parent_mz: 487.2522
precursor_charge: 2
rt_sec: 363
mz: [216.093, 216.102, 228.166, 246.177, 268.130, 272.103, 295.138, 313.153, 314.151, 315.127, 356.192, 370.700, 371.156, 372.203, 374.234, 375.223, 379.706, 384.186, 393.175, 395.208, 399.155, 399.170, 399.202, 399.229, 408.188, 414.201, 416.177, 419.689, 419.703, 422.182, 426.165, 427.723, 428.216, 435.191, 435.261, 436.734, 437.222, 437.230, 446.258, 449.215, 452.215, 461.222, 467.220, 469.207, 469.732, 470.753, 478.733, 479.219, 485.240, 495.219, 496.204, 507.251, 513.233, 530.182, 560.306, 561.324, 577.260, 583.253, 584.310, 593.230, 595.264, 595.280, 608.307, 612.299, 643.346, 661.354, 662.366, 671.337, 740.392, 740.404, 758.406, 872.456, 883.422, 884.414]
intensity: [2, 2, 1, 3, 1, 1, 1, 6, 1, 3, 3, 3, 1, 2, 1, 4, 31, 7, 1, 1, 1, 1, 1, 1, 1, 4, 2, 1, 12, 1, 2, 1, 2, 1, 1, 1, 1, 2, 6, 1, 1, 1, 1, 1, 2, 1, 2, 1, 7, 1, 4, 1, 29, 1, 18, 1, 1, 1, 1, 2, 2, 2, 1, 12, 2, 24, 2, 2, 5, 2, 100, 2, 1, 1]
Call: TNPTNAEVK 99%
Formula: C40H68N12O16
Explained intensity: 74%
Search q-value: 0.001
Protein match: Myosin light chain 1/3, skeletal muscle isoform (Myl1, P05977)
Protein's organism: Mus musculus
Measured neutral mass: 972.490 Da
Fragment assignments:
| m/z | ion |
|---|---|
| 246.177 | y2 |
| 295.138 | b3-H2O |
| 313.153 | b3 |
| 370.700 | y7-H2O++ |
| 375.223 | y3 |
| 379.706 | y7++ |
| 384.186 | PTNA internal |
| 414.201 | b4 |
| 416.177 | TNAE internal |
| 427.723 | y8-H2O++ |
| 428.216 | y8-NH3++ |
| 436.734 | y8++ |
| 446.258 | y4 |
| 478.733 | prec-NH3++ |
| 513.233 | PTNAE internal |
| 560.306 | y5 |
| 612.299 | PTNAEV internal |
| 643.346 | y6-H2O |
| 661.354 | y6 |
| 740.392 | y7-H2O |
| 758.406 | y7 |
| 872.456 | y8 |

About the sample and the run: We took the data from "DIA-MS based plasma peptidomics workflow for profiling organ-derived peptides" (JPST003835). Sample source (organism): Mus musculus. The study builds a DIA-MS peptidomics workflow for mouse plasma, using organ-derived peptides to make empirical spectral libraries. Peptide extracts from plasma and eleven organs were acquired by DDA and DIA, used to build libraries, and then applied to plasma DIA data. Sample details: material: muscle; extract: endogenous peptide extract. The samples were not digested with a protease. The experiment used timsTOF HT as its mass spectrometer.